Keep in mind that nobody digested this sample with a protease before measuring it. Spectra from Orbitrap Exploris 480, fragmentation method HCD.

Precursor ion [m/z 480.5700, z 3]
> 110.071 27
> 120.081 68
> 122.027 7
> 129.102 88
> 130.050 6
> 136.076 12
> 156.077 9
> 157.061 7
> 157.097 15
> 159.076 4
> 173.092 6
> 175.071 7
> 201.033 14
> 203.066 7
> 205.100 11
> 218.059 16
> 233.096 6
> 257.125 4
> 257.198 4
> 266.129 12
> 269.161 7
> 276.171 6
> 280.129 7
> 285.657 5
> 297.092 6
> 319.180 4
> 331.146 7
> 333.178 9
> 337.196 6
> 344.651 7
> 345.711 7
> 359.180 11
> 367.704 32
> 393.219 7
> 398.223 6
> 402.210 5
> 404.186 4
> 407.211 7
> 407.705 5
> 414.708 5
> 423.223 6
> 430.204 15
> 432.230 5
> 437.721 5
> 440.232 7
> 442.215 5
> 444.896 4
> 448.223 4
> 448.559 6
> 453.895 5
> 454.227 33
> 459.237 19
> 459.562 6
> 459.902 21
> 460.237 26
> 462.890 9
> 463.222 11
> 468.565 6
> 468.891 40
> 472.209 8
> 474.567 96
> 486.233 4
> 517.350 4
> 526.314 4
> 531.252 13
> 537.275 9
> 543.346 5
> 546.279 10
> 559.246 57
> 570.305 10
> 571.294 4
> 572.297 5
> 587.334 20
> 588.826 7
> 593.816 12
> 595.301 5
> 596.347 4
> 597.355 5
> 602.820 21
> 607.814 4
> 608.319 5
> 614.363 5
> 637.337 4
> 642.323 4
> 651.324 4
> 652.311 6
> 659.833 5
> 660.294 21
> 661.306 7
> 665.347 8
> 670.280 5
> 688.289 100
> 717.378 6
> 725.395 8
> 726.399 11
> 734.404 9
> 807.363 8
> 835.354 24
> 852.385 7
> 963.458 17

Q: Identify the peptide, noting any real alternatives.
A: SDRAEEFKKLNC [0.99]

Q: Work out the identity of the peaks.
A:
Imm-F 120.081
y1 122.027
a2 175.071
b2 203.066
y2-18 218.059
b5(2+) 280.129
y3-18 331.146
b6(2+) 344.651
a4 402.210
b4 430.204
y7-18(2+) 432.230
y4-18 459.237
parent-18(3+) 474.567
internal RAEE 486.233
internal FKKL 517.350
a5 531.252
b9-18(2+) 537.275
b9(2+) 546.279
b5 559.246
b10-18(2+) 593.816
b10(2+) 602.820
b11-17(2+) 651.324
b11(2+) 659.833
a6 660.294
b6-18 670.280
b6 688.289
a7 807.363
b7 835.354
b8 963.458